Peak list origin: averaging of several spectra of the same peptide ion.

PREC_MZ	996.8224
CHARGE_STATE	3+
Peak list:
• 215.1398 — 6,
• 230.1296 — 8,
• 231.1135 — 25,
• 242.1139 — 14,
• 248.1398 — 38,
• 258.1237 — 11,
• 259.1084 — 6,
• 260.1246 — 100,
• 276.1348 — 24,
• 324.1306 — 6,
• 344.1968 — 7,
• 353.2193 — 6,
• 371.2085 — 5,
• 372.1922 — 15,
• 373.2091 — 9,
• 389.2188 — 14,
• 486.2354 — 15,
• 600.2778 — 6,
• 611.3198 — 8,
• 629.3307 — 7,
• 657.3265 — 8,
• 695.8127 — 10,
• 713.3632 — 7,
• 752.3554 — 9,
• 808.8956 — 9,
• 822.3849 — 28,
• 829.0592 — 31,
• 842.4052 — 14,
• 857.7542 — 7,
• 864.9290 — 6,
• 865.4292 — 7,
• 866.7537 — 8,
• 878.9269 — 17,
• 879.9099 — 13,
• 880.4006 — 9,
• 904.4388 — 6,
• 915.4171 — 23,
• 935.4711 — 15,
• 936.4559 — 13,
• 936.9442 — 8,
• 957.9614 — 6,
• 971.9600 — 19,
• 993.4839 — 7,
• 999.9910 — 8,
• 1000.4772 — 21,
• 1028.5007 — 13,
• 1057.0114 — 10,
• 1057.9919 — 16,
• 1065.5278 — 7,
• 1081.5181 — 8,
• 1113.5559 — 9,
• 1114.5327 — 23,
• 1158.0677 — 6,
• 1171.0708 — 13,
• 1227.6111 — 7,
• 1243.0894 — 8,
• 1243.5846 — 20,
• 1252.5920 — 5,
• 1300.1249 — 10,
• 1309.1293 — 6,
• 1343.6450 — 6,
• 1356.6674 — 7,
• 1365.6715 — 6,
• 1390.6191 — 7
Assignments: 260.1246 is y3, 373.2091 is y4, 1158.0677 is y22++, 276.1348 is b2, 389.2188 is b3, 1113.5559 is b11, 242.1139 is y3-H2O, 258.1237 is b2-H2O, 259.1084 is b2-NH3, 371.2085 is b3-H2O, 372.1922 is b3-NH3, 486.2354 is b4-H2O, 657.3265 is b6-NH3, 842.4052 is b8-H2O, 999.9910 is b19-H2O++, 1000.4772 is b19-NH3++, 1081.5181 is b20-H2O++, 1243.5846 is b23-NH3++, 1300.1249 is b24-NH3++, 1356.6674 is b25-NH3++, 248.1398 is a2, 324.1306 is HAD internal, 344.1968 is VPF internal
Leading candidate: QFLDGIADGPVPFRYPAGDYHADLLPGS - fairly confident
Modified residues: none | Chemical formula: C138H198N34O41 | Calculated mass: 2987.4454 Da | Share of listed intensity explained: 45% | Bond coverage: 6 of 27 | Protein match: Intermembrane phospholipid transport system ATP-binding protein MlaF (mlaF, P63386) | Position in protein: 242-269

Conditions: Sample species: Escherichia coli. Fragmented by HCD.